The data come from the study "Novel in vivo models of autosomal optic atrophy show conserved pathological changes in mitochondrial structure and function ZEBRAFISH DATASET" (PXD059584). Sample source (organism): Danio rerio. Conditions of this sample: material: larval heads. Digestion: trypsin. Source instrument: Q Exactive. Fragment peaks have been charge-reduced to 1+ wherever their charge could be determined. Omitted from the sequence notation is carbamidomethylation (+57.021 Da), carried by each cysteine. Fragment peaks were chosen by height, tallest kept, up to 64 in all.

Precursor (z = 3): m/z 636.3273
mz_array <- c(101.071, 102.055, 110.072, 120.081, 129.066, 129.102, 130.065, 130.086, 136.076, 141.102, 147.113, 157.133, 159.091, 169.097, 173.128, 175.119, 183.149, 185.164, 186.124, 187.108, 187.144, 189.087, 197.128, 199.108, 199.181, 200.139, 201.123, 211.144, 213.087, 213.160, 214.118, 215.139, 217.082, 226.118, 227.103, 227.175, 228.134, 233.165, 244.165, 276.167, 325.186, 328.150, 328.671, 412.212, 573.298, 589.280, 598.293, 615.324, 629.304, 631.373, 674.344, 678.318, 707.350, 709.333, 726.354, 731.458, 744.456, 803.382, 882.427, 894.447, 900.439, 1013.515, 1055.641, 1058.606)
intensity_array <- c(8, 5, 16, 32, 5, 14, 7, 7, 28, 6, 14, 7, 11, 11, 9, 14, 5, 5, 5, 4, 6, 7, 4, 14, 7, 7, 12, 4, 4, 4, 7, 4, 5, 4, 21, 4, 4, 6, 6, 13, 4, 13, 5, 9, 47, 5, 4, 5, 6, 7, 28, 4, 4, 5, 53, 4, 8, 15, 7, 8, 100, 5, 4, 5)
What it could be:
* SPLNWQPALPETPAETR | 99%
Modifications: none | Formula: C85H131N23O27 | Monoisotopic mass: 1905.9585 Da | Error: +0.8 ppm | Bonds covered: 10 of 16 | Protein: Signal peptidase complex subunit 1 (spcs1, Q499B2) | Organism: Danio rerio | Order not shown by the fragments: S1-N4, P7-A8, P13-E15
Peaks accounted for: 101.07: imm Q, 102.06: imm E, 141.10: int PA-CO, 159.09: imm W, 169.10: int PA, 175.12: y1, 183.15: int PL-CO, 199.11: int TP, 200.14: int LN-CO, 211.14: int PL, 226.12: int QP, 227.10: int PE, 228.13: int LN, 276.17: y2, 325.19: int PLN, 328.15: int PET, 328.67: y6-H2O²⁺, 412.21: b4, 573.30: y5, 598.29: b5, 674.34: y6, 709.33: b6-NH3, 726.35: b6, 803.38: y7, 882.43: y8-H2O, 894.45: b8, 900.44: y8, 1013.52: y9